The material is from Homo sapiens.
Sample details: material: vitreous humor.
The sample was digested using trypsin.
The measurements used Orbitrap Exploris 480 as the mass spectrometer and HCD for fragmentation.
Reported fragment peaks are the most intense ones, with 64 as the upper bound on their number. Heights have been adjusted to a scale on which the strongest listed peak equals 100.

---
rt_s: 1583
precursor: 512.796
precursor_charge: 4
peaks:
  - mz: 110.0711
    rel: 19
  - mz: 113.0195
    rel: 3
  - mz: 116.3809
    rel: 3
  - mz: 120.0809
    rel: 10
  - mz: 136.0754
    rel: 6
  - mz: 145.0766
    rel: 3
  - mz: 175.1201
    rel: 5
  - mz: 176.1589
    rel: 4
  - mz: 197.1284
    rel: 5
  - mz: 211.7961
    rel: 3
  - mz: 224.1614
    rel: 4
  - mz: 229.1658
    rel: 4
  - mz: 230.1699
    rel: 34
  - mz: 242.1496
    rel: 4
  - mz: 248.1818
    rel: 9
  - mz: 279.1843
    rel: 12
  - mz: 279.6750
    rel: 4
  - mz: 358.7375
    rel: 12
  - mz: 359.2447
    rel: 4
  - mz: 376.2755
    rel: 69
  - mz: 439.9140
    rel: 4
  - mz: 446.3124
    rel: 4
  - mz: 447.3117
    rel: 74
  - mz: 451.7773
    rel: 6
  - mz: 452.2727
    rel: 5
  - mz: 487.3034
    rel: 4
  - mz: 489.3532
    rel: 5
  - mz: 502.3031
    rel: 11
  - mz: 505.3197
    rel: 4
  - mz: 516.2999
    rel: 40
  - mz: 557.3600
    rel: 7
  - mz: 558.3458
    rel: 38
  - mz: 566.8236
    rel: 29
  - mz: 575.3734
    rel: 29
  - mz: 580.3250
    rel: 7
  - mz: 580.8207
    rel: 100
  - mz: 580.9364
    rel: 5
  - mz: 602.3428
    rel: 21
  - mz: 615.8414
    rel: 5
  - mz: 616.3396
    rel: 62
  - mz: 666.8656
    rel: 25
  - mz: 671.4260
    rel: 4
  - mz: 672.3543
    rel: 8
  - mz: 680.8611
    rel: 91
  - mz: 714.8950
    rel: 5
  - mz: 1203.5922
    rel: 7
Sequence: [+229.1629]-K[+229.1629]EWEEAELQAK[+229.1629] [99%]
Modified residues: a TMT 6/10/11-plex tag on the N-terminus, a TMT 6/10/11-plex tag on K1 and a TMT 6/10/11-plex tag on K11; Formula: C84[13C]12H153N18[15N]3O27; Bonds covered: 9 of 10; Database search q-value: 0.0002; Observed mass: 2047.155 Da
Assignments: 376.2755 [y1], 447.3117 [y2], 224.1614 [y2²⁺], 575.3734 [y3], 358.7375 [b2²⁺], 451.7773 [b3²⁺], 516.2999 [b4²⁺], 580.8207 [b5²⁺], 616.3396 [b6²⁺], 680.8611 [b7²⁺], 359.2447 [y1-NH3], 557.3600 [y3-H2O], 558.3458 [y3-NH3], 279.6750 [y3-NH3²⁺], 671.4260 [y4-NH3], 672.3543 [b7-NH3²⁺], 242.1496 [int LQ], 230.1699 [whole tag]